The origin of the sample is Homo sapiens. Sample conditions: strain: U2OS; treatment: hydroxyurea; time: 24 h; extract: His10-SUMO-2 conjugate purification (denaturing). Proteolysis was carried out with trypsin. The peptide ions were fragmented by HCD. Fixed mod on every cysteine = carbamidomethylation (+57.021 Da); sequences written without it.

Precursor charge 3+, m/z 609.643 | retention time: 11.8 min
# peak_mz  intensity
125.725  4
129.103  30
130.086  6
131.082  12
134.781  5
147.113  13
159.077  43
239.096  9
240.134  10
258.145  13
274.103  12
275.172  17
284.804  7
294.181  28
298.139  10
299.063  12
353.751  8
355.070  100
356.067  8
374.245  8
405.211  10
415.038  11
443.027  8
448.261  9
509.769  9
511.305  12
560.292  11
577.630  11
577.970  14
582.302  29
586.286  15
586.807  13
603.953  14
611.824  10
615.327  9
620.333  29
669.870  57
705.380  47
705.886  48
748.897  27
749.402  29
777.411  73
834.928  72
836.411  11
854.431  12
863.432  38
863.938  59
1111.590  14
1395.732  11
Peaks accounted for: y1 (147.113), y2 (275.172), y3 (374.245), y4 (511.305), y10 (1111.590), y11^2+ (620.333), y12^2+ (669.870), y13^2+ (705.380), y14^2+ (748.897), y15^2+ (777.411), y16^2+ (834.928), y17^2+ (863.432), b2 (159.077), b3 (274.103), y1-18 (129.103), y1-17 (130.086), y2-17 (258.145), y11-17^2+ (611.824), y17-18^2+ (854.431), a2 (131.082), y13^2+ isotope (705.886), y14^2+ isotope (749.402), y17^2+ isotope (863.938)
Ranked matches:
1. TGN[+0.9840]GSAVQTTGRGQHVQK, confident
Mods: deamidation on N3; Formula: C73H123N27O28; Intensity explained: 64%; Bond coverage: 12 of 17; Protein's organism: Homo sapiens; Order not shown by the fragments: T9-Q14